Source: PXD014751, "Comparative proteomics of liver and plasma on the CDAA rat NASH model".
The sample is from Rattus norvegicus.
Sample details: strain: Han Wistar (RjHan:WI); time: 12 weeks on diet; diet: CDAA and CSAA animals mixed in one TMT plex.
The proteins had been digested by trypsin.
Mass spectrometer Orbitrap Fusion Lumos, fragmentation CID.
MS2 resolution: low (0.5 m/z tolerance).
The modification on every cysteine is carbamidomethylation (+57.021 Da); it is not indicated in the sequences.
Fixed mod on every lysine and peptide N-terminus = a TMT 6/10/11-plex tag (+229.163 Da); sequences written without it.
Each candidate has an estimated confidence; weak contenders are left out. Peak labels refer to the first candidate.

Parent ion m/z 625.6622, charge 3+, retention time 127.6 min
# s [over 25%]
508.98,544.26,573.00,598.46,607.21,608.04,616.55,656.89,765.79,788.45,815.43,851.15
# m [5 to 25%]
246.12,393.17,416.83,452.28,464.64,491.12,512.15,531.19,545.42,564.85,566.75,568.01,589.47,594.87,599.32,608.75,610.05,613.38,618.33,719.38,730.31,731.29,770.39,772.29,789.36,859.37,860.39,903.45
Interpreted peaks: y2 +AR = 246.12, y8 = 788.45, y9 +A = 859.37, b9 = 903.45, b9^2 = 452.28, b10^2 +I = 508.98, b11^2 +A = 544.26, b12^2 +G = 573.00, b13^2 +S = 616.55, b15^2 +VE = 730.31, b17^2 +AV = 815.43, b18^2 +A = 851.15, y8-18 = 770.39, b14-18^2 = 656.89, y18^2 or b16^2 = 765.79, y8+i = 789.36
Assignment: DSGTGGGAAIAGSVEAVAR (prob. 90%)
PTMs: only the fixed ones
Formula: C74[13C]4H132N23[15N]O29
Explained intensity: 58%
Protein: Phospholysine phosphohistidine inorganic pyrophosphate phosphatase (Lhpp, Q5I0D5)
Position in protein: 24-42
Organism: Rattus norvegicus
Measured neutral mass: 1873.965 Da
Order not shown by the fragments: D1-A9, V14-E15, A16-V17